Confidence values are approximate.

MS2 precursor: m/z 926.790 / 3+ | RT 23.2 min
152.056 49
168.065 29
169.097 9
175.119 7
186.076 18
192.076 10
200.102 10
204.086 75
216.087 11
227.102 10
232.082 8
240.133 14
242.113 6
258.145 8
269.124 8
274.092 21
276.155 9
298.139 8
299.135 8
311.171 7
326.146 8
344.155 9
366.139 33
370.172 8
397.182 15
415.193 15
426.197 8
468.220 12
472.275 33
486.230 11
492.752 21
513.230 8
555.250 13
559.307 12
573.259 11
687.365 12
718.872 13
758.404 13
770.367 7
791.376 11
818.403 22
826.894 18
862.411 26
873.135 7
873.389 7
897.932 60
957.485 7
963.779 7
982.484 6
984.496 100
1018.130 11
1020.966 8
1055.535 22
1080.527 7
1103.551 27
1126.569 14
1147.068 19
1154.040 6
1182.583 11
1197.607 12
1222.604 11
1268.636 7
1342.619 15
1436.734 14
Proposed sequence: AAGSGAASPSAAEKGEPAAAAAPEAGASPVEK (99%)
Chemical formula: C116H188N34O45 | Theoretical neutral mass: 2777.3468 Da | Matched intensity: 63% | Residues whose order the peaks leave open: A1-G3, S4-G5, P9-E16, P17-A18, P23-E24, G26-A27, P29-V30, E31-K32
Fragment ions: 276.155 y2 +EK | 472.275 y4 +PV | 559.307 y5 +S | 687.365 y7 +GA | 758.404 y8 +A | 984.496 y10 +PE | 492.752 y10^2 | 1055.535 y11 +A | 1126.569 y12 +A | 1197.607 y13 +A | 1268.636 y14 +A | 1436.734 y16 +PA | 718.872 y16^2 | 1103.551 y24^2 | 1147.068 y25^2 +S | 1182.583 y26^2 +A | 200.102 b3 +AAG | 344.155 b5 +SG | 415.193 b6 +A | 486.230 b7 +A | 573.259 b8 +S | 1342.619 b16 | 791.376 b19^2 +PAA | 826.894 b20^2 +A | 862.411 b21^2 +A | 897.932 b22^2 +A | 1154.040 b28^2 | 258.145 y2-H2O | 269.124 b4-H2O | 326.146 b5-H2O | 397.182 b6-H2O | 468.220 b7-H2O | 555.250 b8-H2O | 169.097 internal-PA | 227.102 internal-EP | 240.133 internal-PAA | 298.139 internal-EPA | 311.171 internal-PAAA | 426.197 internal-PEAGA | 513.230 internal-PEAGAS

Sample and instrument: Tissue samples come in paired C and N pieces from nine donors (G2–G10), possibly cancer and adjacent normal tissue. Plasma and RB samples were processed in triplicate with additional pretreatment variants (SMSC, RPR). Proteins were subjected to digestion with trypsin. The peptide ions were fragmented by HCD.